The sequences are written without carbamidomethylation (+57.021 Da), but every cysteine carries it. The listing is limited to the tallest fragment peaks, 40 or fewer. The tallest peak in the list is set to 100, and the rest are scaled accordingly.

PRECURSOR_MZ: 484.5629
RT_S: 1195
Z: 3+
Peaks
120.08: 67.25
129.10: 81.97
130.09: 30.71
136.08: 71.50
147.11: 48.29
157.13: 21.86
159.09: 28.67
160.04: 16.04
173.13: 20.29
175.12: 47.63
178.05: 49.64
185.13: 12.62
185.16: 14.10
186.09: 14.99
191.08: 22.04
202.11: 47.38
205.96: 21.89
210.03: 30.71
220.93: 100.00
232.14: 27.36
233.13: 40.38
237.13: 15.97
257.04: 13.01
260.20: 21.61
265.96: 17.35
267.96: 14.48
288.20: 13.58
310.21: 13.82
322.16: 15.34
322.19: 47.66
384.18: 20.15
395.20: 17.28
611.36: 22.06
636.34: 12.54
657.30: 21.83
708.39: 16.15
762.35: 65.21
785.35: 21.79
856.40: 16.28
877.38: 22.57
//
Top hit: PYWKDPNNDFR
Assignment confidence: 0.70
Also possible: none close
Precursor neutral mass: 1450.667 Da
Assignments:
mz,ion
175.12,y1
322.19,y2
762.35,y6
877.38,y7
233.13,a2
120.08,immonium F
136.08,immonium Y
159.09,immonium W

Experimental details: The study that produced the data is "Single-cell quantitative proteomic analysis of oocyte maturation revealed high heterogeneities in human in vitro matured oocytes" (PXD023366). The sample is from Homo sapiens. The sample: material: oocyte (single cell); time: metaphase II; treatment: in vitro maturation. The protease here was trypsin. Mass spectrometer Q Exactive HF, fragmentation HCD.